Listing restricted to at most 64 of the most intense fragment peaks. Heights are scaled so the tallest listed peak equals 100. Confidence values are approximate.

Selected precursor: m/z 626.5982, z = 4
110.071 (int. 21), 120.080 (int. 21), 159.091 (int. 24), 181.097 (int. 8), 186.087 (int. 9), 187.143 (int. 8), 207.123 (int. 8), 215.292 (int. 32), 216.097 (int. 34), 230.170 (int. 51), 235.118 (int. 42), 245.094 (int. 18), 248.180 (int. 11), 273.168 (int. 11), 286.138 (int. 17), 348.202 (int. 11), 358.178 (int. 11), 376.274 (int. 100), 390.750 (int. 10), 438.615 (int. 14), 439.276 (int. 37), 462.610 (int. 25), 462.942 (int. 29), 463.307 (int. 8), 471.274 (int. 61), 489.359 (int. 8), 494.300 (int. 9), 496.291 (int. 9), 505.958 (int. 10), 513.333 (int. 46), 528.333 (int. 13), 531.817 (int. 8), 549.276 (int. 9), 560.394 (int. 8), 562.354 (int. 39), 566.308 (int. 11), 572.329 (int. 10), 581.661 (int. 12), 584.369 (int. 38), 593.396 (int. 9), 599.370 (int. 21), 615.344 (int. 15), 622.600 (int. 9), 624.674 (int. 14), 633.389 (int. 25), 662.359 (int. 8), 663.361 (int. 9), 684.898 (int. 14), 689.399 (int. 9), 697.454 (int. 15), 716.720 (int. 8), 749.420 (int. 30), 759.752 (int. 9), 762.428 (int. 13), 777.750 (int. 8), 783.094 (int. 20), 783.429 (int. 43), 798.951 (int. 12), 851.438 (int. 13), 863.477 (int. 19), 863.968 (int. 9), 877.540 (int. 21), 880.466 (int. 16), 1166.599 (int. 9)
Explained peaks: 110.071: H immonium, 120.080: F immonium, 216.097: b2, 230.170: cleaved tag, 286.138: int IGD, 348.202: int PHI, 358.178: int PM(+15.99)L, 376.274: y1, 439.276: y6-CH4SO 2+, 471.274: y6 2+, 513.333: y2, 549.276: b5, 566.308: int PHIFA, 584.369: y3, 662.359: b6, 697.454: y4, 877.540: y6-CH4SO, 880.466: b8
Plausible peptides:
1. TNVPHIFAIGDIVGQPM(+15.99)LAHK(+229.16)	90%
Mods: oxidation on M17 and a TMT 6/10/11-plex tag on K21
Calculated mass: 2502.3620 Da
Mass error: +0.7 ppm
Cleavages seen: 9 of 20

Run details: The protein sample was treated with trypsin for digestion.